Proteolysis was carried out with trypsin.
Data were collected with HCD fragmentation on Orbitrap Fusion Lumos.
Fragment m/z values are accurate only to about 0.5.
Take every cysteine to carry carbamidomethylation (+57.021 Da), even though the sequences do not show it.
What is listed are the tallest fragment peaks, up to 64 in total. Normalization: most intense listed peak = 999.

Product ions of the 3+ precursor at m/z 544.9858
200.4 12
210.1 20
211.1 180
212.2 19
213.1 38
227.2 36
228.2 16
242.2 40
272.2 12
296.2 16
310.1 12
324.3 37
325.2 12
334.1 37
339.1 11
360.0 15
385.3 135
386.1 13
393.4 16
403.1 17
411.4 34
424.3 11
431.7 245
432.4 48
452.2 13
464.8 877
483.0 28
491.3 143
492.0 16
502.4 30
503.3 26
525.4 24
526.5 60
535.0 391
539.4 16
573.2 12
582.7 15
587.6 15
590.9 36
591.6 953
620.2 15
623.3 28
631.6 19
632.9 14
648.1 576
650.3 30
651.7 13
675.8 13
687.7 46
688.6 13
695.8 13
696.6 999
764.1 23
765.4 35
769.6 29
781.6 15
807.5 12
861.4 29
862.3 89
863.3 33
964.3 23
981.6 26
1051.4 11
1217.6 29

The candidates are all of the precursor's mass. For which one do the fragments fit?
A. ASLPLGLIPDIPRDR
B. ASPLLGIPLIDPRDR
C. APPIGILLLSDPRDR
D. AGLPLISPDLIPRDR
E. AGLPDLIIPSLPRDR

Answer: D
Matching the b and y ions to the spectrum gives 9 for A, 8 for B, 2 for C, 13 for D and 6 for E.

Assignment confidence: confident
Assigned peaks: 696.6 = y12^2, 591.6 = y10^2, 464.8 = y12^3, 648.1 = y11^2, 535.0 = y9^2, 491.3 = y8^2, 385.3 = y6^2, 242.2 = b3, 502.4 = y13^3, 769.6 = y6, 981.6 = y8, 525.4 = y4-18